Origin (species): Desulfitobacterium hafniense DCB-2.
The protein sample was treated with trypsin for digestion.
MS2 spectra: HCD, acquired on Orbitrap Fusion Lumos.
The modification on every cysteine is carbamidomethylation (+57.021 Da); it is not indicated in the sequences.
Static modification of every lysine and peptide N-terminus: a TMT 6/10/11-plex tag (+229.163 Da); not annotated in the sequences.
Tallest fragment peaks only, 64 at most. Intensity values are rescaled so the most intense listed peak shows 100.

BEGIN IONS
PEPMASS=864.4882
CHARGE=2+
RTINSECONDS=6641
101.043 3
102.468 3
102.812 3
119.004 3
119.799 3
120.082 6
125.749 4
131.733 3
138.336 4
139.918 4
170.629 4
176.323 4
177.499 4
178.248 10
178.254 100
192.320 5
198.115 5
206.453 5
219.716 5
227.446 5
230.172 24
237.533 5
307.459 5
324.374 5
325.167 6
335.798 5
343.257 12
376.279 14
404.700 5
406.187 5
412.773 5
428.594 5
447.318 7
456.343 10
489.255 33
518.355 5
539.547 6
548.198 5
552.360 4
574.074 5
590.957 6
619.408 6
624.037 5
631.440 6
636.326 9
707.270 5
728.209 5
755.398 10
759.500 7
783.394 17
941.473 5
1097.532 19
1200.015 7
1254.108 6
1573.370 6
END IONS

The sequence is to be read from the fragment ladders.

In neutral form, the 2+ precursor at m/z 864.4882 has a mass of 1726.962 Da.

y ions, from the C-terminus, starting at water plus a proton (19.018):
y1 376.279: +357.261 = K(+229.16)
y2 447.318: +71.039 = A
y3 518.355: +71.037 = A
y4 631.440: +113.085 = L/I
y5 759.500: +128.060 = Q
The whole peptide (MH+) lies 968.47 above the last y ion, matching a gap, not read here

b ladder (N-terminus first), start = proton (1.007):
b ion 489.255: +488.248 = maybe C(+57.02) + V, or M + Q, after taking off the terminal +229.16; order not shown
b ion 636.326: +147.071 = F
b ion 783.394: +147.068 = F
b ion 1097.532: +314.138 = maybe Q + W; order not shown

Joining the ladders at b 783.394 and y 759.500: 186.08 = W

These singly charged ions give only part of the sequence: (488.248 Da)FFWQLAAK. Read L as L or I.

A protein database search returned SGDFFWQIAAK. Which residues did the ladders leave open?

(tmt)-SGD accounts for the 488.248 gap (calc. 488.243).
Total: 1726.945 Da calculated, 1726.962 Da from the precursor.

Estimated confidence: 0.99
Assigned peaks: 120.082 is immonium F; 230.172 is whole tag; 376.279 is y1; 447.318 is y2; 489.255 is b3; 518.355 is y3; 631.440 is y4; 636.326 is b4; 755.398 is a5; 759.500 is y5; 783.394 is b5; 1097.532 is b7